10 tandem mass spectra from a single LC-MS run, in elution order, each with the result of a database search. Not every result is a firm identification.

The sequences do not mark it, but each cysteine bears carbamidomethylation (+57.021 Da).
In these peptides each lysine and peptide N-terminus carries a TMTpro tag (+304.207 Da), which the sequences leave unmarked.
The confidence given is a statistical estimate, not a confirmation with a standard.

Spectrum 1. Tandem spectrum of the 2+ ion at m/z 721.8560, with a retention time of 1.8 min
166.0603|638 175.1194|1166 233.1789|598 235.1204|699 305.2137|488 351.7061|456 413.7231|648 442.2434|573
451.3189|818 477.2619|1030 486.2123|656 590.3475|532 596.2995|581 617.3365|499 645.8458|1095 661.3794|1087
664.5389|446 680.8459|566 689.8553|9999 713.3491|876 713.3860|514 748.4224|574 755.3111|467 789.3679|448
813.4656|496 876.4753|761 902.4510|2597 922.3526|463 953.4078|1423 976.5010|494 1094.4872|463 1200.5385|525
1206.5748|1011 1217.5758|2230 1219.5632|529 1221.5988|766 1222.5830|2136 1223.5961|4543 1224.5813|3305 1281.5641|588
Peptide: GDIASQNM(ox)MR (prob. 45%); GDIASQNMM(ox)R (prob. 45%)
Peak assignments for the first candidate:
166.0603|638(none) 175.1194|1166(y1) 233.1789|598(none) 235.1204|699(none) 305.2137|488(cleaved tag) 351.7061|456(none) 413.7231|648(none) 442.2434|573(none)
451.3189|818(none) 477.2619|1030(b2) 486.2123|656(none) 590.3475|532(b3) 596.2995|581(none) 617.3365|499(none) 645.8458|1095(none) 661.3794|1087(b4)
664.5389|446(none) 680.8459|566(none) 689.8553|9999(parent-64^2) 713.3491|876(parent-17^2) 713.3860|514(none) 748.4224|574(b5) 755.3111|467(none) 789.3679|448(y7-64)
813.4656|496(none) 876.4753|761(b6) 902.4510|2597(y8-64) 922.3526|463(none) 953.4078|1423(none) 976.5010|494(none) 1094.4872|463(none) 1200.5385|525(none)
1206.5748|1011(none) 1217.5758|2230(none) 1219.5632|529(none) 1221.5988|766(none) 1222.5830|2136(none) 1223.5961|4543(none) 1224.5813|3305(none) 1281.5641|588(none)

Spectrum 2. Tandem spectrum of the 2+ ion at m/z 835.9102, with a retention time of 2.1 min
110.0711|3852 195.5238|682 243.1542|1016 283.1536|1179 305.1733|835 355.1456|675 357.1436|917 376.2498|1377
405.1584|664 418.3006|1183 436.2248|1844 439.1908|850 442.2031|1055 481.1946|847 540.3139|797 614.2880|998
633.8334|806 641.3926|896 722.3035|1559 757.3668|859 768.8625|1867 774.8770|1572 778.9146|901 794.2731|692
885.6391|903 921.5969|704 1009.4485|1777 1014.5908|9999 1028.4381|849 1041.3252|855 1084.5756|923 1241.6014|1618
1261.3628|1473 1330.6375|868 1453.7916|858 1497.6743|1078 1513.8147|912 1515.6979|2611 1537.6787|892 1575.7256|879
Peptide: LEDSVTYHCSR (prob. 90%)
Cleavages seen: 3 of 10 | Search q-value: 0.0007
Peak assignments:
110.0711|3852(Imm-H) 195.5238|682(none) 243.1542|1016(none) 283.1536|1179(none) 305.1733|835(none) 355.1456|675(none) 357.1436|917(none) 376.2498|1377(none)
405.1584|664(y3-17) 418.3006|1183(b1) 436.2248|1844(none) 439.1908|850(none) 442.2031|1055(none) 481.1946|847(none) 540.3139|797(none) 614.2880|998(none)
633.8334|806(none) 641.3926|896(none) 722.3035|1559(y5) 757.3668|859(none) 768.8625|1867(none) 774.8770|1572(none) 778.9146|901(none) 794.2731|692(none)
885.6391|903(none) 921.5969|704(none) 1009.4485|1777(y8) 1014.5908|9999(none) 1028.4381|849(none) 1041.3252|855(none) 1084.5756|923(none) 1241.6014|1618(none)
1261.3628|1473(none) 1330.6375|868(none) 1453.7916|858(none) 1497.6743|1078(none) 1513.8147|912(none) 1515.6979|2611(none) 1537.6787|892(none) 1575.7256|879(none)

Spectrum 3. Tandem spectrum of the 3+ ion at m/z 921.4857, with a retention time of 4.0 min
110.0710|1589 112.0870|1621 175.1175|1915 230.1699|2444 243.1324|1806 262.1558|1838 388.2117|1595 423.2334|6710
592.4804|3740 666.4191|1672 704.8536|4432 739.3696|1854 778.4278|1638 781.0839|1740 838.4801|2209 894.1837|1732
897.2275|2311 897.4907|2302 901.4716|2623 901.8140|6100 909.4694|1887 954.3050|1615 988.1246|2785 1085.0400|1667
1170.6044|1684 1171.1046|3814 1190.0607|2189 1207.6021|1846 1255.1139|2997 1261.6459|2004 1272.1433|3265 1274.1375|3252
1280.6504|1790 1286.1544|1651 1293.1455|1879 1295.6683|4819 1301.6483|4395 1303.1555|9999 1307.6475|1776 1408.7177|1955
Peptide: KGESQTDIEITREEDFTR (prob. 60%)
Peak assignments:
110.0710|1589(none) 112.0870|1621(Imm-R-17) 175.1175|1915(y1) 230.1699|2444(none) 243.1324|1806(none) 262.1558|1838(none) 388.2117|1595(none) 423.2334|6710(y3)
592.4804|3740(none) 666.4191|1672(none) 704.8536|4432(y11^2) 739.3696|1854(none) 778.4278|1638(none) 781.0839|1740(none) 838.4801|2209(none) 894.1837|1732(none)
897.2275|2311(none) 897.4907|2302(b11-17^2) 901.4716|2623(none) 901.8140|6100(none) 909.4694|1887(none) 954.3050|1615(none) 988.1246|2785(none) 1085.0400|1667(none)
1170.6044|1684(b15^2) 1171.1046|3814(b15^2+i) 1190.0607|2189(none) 1207.6021|1846(none) 1255.1139|2997(none) 1261.6459|2004(none) 1272.1433|3265(none) 1274.1375|3252(none)
1280.6504|1790(none) 1286.1544|1651(b17-17^2) 1293.1455|1879(none) 1295.6683|4819(none) 1301.6483|4395(none) 1303.1555|9999(none) 1307.6475|1776(none) 1408.7177|1955(y11)

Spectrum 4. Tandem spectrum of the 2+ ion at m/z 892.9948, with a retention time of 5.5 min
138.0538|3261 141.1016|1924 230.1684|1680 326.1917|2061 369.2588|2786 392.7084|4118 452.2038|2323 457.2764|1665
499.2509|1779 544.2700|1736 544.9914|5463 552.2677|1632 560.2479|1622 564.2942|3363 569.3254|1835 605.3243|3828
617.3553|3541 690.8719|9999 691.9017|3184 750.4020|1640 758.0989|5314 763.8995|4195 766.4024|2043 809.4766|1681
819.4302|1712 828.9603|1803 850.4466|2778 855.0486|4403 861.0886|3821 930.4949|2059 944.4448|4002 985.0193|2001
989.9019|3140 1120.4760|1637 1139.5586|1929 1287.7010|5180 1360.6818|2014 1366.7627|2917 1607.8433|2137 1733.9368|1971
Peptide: DGQPQVVPVEGSLR (prob. 60%)
Peak assignments:
138.0538|3261(none) 141.1016|1924(none) 230.1684|1680(none) 326.1917|2061(none) 369.2588|2786(none) 392.7084|4118(none) 452.2038|2323(none) 457.2764|1665(none)
499.2509|1779(none) 544.2700|1736(y5-17) 544.9914|5463(none) 552.2677|1632(none) 560.2479|1622(none) 564.2942|3363(none) 569.3254|1835(none) 605.3243|3828(b3)
617.3553|3541(none) 690.8719|9999(none) 691.9017|3184(none) 750.4020|1640(none) 758.0989|5314(none) 763.8995|4195(none) 766.4024|2043(none) 809.4766|1681(none)
819.4302|1712(none) 828.9603|1803(none) 850.4466|2778(none) 855.0486|4403(none) 861.0886|3821(none) 930.4949|2059(none) 944.4448|4002(none) 985.0193|2001(none)
989.9019|3140(none) 1120.4760|1637(none) 1139.5586|1929(none) 1287.7010|5180(none) 1360.6818|2014(none) 1366.7627|2917(none) 1607.8433|2137(none) 1733.9368|1971(none)

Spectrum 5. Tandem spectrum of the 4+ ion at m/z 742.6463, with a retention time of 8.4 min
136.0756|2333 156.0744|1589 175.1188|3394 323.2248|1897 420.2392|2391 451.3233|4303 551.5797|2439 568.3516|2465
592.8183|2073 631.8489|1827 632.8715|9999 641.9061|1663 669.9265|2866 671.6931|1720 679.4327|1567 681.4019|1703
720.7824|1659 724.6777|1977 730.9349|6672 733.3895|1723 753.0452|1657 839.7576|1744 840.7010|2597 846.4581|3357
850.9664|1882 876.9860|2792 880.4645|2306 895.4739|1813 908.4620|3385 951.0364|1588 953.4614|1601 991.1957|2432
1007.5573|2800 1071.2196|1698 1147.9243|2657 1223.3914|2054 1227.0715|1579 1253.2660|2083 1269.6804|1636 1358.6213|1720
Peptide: DKPSVEPVEEYDYEDLK (prob. 90%)
Cleavages seen: 7 of 16 | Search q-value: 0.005
Peak assignments:
136.0756|2333(Imm-Y) 156.0744|1589(none) 175.1188|3394(none) 323.2248|1897(none) 420.2392|2391(b1) 451.3233|4303(y1) 551.5797|2439(none) 568.3516|2465(b5^2)
592.8183|2073(none) 631.8489|1827(none) 632.8715|9999(b6^2) 641.9061|1663(none) 669.9265|2866(none) 671.6931|1720(none) 679.4327|1567(y3) 681.4019|1703(b7^2)
720.7824|1659(none) 724.6777|1977(none) 730.9349|6672(b8^2) 733.3895|1723(none) 753.0452|1657(none) 839.7576|1744(none) 840.7010|2597(none) 846.4581|3357(none)
850.9664|1882(b10-18^2) 876.9860|2792(none) 880.4645|2306(none) 895.4739|1813(none) 908.4620|3385(none) 951.0364|1588(none) 953.4614|1601(none) 991.1957|2432(none)
1007.5573|2800(none) 1071.2196|1698(none) 1147.9243|2657(none) 1223.3914|2054(none) 1227.0715|1579(none) 1253.2660|2083(none) 1269.6804|1636(none) 1358.6213|1720(none)

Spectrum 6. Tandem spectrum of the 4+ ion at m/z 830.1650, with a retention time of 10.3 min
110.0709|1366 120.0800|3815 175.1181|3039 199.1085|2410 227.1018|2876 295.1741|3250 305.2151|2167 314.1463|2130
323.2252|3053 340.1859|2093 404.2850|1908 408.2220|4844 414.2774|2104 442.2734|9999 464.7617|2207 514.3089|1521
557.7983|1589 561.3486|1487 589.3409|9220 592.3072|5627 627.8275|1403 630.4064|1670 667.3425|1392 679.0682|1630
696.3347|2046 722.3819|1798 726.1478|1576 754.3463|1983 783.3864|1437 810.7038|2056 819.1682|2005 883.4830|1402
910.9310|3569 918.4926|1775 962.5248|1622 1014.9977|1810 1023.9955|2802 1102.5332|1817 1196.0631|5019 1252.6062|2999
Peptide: HFPELADSAINAQLDLCEDEDVSIRR (prob. 90%)
Cleavages seen: 8 of 25 | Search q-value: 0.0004
Peak assignments:
110.0709|1366(Imm-H) 120.0800|3815(Imm-F) 175.1181|3039(y1) 199.1085|2410(internal-PE-28) 227.1018|2876(internal-PE) 295.1741|3250(b2^2) 305.2151|2167(cleaved tag) 314.1463|2130(internal-NAQ)
323.2252|3053(none) 340.1859|2093(internal-PEL) 404.2850|1908(none) 408.2220|4844(b4^2) 414.2774|2104(a1) 442.2734|9999(b1) 464.7617|2207(b5^2) 514.3089|1521(y4-17)
557.7983|1589(b7^2) 561.3486|1487(a2) 589.3409|9220(b2) 592.3072|5627(b8-18^2) 627.8275|1403(b9-18^2) 630.4064|1670(y5) 667.3425|1392(none) 679.0682|1630(none)
696.3347|2046(y11^2) 722.3819|1798(none) 726.1478|1576(none) 754.3463|1983(none) 783.3864|1437(none) 810.7038|2056(none) 819.1682|2005(none) 883.4830|1402(none)
910.9310|3569(none) 918.4926|1775(none) 962.5248|1622(none) 1014.9977|1810(y17-17^2) 1023.9955|2802(none) 1102.5332|1817(y19^2) 1196.0631|5019(none) 1252.6062|2999(none)

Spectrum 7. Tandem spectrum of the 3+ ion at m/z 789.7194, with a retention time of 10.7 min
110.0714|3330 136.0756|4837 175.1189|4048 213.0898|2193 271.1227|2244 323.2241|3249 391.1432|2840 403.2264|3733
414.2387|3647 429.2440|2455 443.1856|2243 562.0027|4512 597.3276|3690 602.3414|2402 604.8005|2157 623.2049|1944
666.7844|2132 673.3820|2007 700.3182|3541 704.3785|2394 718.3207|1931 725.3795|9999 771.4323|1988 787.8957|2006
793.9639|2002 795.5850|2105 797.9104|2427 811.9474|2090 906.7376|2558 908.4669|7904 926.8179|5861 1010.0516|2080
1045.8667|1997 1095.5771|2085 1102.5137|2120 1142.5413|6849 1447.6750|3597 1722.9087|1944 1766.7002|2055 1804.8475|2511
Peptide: EYQLNDSAAYYLNDLDR (prob. 90%)
Cleavages seen: 5 of 16 | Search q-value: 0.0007
Peak assignments:
110.0714|3330(none) 136.0756|4837(Imm-Y) 175.1189|4048(y1) 213.0898|2193(none) 271.1227|2244(none) 323.2241|3249(none) 391.1432|2840(none) 403.2264|3733(y3)
414.2387|3647(none) 429.2440|2455(none) 443.1856|2243(none) 562.0027|4512(none) 597.3276|3690(b2) 602.3414|2402(none) 604.8005|2157(none) 623.2049|1944(none)
666.7844|2132(none) 673.3820|2007(none) 700.3182|3541(none) 704.3785|2394(none) 718.3207|1931(none) 725.3795|9999(b3) 771.4323|1988(none) 787.8957|2006(none)
793.9639|2002(none) 795.5850|2105(none) 797.9104|2427(none) 811.9474|2090(none) 906.7376|2558(none) 908.4669|7904(none) 926.8179|5861(none) 1010.0516|2080(none)
1045.8667|1997(none) 1095.5771|2085(none) 1102.5137|2120(none) 1142.5413|6849(y9) 1447.6750|3597(none) 1722.9087|1944(none) 1766.7002|2055(none) 1804.8475|2511(none)

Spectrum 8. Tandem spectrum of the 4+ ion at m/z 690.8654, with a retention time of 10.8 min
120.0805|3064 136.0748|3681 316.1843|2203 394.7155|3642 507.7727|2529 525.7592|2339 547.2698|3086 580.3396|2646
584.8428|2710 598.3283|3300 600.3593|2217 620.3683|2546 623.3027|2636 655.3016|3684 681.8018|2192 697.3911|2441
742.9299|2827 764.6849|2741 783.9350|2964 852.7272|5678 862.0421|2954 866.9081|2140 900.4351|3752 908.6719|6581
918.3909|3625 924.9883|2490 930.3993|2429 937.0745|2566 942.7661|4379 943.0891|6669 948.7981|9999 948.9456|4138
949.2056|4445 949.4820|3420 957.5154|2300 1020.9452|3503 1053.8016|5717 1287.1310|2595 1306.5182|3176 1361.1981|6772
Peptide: QQAIELTQEEPYSDIIATPGPR (prob. 60%)
Peak assignments:
120.0805|3064(none) 136.0748|3681(Imm-Y) 316.1843|2203(none) 394.7155|3642(none) 507.7727|2529(none) 525.7592|2339(none) 547.2698|3086(none) 580.3396|2646(none)
584.8428|2710(none) 598.3283|3300(y6) 600.3593|2217(none) 620.3683|2546(none) 623.3027|2636(none) 655.3016|3684(none) 681.8018|2192(none) 697.3911|2441(none)
742.9299|2827(none) 764.6849|2741(none) 783.9350|2964(none) 852.7272|5678(none) 862.0421|2954(none) 866.9081|2140(none) 900.4351|3752(none) 908.6719|6581(none)
918.3909|3625(none) 924.9883|2490(none) 930.3993|2429(none) 937.0745|2566(none) 942.7661|4379(none) 943.0891|6669(none) 948.7981|9999(none) 948.9456|4138(none)
949.2056|4445(none) 949.4820|3420(none) 957.5154|2300(none) 1020.9452|3503(none) 1053.8016|5717(none) 1287.1310|2595(none) 1306.5182|3176(none) 1361.1981|6772(none)

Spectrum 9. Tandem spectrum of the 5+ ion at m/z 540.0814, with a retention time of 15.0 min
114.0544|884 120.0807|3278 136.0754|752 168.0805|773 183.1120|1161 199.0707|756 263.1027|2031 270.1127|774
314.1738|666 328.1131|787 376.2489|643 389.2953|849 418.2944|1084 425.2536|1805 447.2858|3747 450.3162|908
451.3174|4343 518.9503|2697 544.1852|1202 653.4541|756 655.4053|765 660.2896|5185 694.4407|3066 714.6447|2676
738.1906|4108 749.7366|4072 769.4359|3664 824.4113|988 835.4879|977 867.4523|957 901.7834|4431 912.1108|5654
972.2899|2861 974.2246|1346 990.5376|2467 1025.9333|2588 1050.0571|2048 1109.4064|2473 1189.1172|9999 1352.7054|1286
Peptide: AAFDDAIAELDTLSEESYK (prob. 60%)
Peak assignments:
114.0544|884(none) 120.0807|3278(Imm-F) 136.0754|752(Imm-Y) 168.0805|773(none) 183.1120|1161(none) 199.0707|756(none) 263.1027|2031(none) 270.1127|774(none)
314.1738|666(none) 328.1131|787(none) 376.2489|643(b1) 389.2953|849(none) 418.2944|1084(none) 425.2536|1805(none) 447.2858|3747(b2) 450.3162|908(none)
451.3174|4343(y1) 518.9503|2697(none) 544.1852|1202(none) 653.4541|756(none) 655.4053|765(none) 660.2896|5185(none) 694.4407|3066(none) 714.6447|2676(none)
738.1906|4108(none) 749.7366|4072(none) 769.4359|3664(none) 824.4113|988(b5) 835.4879|977(none) 867.4523|957(none) 901.7834|4431(none) 912.1108|5654(none)
972.2899|2861(none) 974.2246|1346(none) 990.5376|2467(b7-18) 1025.9333|2588(none) 1050.0571|2048(none) 1109.4064|2473(none) 1189.1172|9999(none) 1352.7054|1286(none)

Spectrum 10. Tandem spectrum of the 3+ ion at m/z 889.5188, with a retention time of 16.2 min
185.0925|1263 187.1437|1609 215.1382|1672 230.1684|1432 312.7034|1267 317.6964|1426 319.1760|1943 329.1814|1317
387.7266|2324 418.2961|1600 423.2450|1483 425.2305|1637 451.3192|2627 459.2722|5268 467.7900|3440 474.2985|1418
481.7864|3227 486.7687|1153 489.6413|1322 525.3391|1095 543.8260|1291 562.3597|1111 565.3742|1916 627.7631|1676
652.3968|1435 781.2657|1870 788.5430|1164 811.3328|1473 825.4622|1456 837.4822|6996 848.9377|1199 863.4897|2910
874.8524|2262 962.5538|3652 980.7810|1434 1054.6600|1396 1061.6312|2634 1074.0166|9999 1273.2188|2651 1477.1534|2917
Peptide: IFSPNVVNLTLVDLPGMTK (prob. 90%)
Cleavages seen: 8 of 18 | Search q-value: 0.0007
Peak assignments:
185.0925|1263(none) 187.1437|1609(none) 215.1382|1672(none) 230.1684|1432(none) 312.7034|1267(none) 317.6964|1426(none) 319.1760|1943(none) 329.1814|1317(internal-NLT)
387.7266|2324(none) 418.2961|1600(b1) 423.2450|1483(none) 425.2305|1637(none) 451.3192|2627(y1) 459.2722|5268(none) 467.7900|3440(none) 474.2985|1418(none)
481.7864|3227(none) 486.7687|1153(none) 489.6413|1322(none) 525.3391|1095(none) 543.8260|1291(none) 562.3597|1111(none) 565.3742|1916(b2) 627.7631|1676(none)
652.3968|1435(b3) 781.2657|1870(none) 788.5430|1164(none) 811.3328|1473(none) 825.4622|1456(none) 837.4822|6996(y5) 848.9377|1199(none) 863.4897|2910(b5)
874.8524|2262(none) 962.5538|3652(b6) 980.7810|1434(none) 1054.6600|1396(none) 1061.6312|2634(b7) 1074.0166|9999(none) 1273.2188|2651(none) 1477.1534|2917(none)

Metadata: Sample: Homo sapiens. Conditions of this sample: run type: fraction series; material: spinal cord tissue; extract: high-pH reversed-phase peptide fraction; fraction: 55. Proteins were proteolysed with trypsin. MS2 spectra: HCD, acquired on Orbitrap Astral.